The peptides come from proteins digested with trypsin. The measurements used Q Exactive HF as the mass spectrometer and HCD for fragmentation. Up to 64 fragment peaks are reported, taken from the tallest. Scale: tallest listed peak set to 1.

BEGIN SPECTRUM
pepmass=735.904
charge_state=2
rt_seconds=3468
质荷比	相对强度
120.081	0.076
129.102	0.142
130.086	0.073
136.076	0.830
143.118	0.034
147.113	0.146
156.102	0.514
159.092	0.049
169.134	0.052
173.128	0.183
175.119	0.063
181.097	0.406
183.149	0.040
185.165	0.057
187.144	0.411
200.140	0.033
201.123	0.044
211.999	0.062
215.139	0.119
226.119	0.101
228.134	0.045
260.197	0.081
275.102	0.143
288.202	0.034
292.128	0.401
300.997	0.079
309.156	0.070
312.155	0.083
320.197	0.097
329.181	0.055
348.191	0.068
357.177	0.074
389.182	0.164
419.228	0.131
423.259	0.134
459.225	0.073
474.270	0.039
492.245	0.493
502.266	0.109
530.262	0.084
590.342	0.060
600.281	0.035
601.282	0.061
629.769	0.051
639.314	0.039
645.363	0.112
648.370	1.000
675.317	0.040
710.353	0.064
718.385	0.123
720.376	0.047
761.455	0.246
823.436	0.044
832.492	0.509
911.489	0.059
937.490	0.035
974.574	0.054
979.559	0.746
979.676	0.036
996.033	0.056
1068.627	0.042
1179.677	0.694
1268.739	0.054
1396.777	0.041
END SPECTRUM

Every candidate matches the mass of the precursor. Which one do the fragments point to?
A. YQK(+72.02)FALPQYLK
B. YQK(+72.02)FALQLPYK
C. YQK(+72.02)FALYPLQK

Option: A; peptide: YQK(+72.02)FALPQYLK. Ion types: b and y; matched: 14 for A, 12 for B and 12 for C.

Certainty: 90%
Labelled peaks: 147.113 y1, 260.197 y2, 423.259 y3, 648.370 y5, 761.455 y6, 832.492 y7, 979.559 y8, 1179.677 y9, 590.342 y9(2+), 292.128 b2, 492.245 b3, 639.314 b4, 710.353 b5, 823.436 b6, 129.102 y1-18, 130.086 y1-17, 275.102 b2-17, 226.119 int PQ, 320.197 int K(+72.02)F-28, 329.181 int QK(+72.02), 348.191 int K(+72.02)F, 389.182 int PQY, 419.228 int K(+72.02)FA, 502.266 int LPQY, 120.081 imm(F), 136.076 imm(Y)